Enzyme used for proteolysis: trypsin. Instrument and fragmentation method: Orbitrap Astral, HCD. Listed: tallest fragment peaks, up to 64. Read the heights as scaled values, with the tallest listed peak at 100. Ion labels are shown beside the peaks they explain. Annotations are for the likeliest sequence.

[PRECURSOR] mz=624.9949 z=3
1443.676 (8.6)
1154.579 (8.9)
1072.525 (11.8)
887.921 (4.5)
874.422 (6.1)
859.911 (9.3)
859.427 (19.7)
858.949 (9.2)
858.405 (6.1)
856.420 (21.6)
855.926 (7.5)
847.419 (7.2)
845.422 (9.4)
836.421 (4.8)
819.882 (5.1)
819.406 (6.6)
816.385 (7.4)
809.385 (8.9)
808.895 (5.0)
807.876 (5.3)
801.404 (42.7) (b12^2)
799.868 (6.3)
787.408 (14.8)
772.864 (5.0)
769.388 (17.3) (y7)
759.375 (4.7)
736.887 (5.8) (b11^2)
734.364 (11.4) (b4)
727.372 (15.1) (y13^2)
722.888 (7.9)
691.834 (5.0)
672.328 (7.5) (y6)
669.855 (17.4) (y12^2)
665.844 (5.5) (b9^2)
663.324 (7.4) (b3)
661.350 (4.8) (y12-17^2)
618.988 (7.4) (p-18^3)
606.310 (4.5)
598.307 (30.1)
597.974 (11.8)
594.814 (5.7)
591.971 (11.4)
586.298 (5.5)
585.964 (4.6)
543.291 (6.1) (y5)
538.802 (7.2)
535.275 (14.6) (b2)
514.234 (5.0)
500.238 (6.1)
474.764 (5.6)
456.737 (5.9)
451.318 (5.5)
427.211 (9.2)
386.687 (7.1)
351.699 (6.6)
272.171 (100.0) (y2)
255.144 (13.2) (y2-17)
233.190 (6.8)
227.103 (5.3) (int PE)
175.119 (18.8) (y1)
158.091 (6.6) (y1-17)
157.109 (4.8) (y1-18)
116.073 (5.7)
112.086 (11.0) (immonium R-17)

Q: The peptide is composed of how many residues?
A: A total of 14 residues.

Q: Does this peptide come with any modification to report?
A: Yes (a TMTpro tag on the N-terminus).

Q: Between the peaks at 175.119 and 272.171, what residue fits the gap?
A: Subtraction gives 97.052, which matches the residue mass of proline (P) (97.053).

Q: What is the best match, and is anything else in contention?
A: [TMTpro]-DDQALTRPEAAEPR (prob. 0.99)

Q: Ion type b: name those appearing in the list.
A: b2, b3, b4, b9, b11 and b12.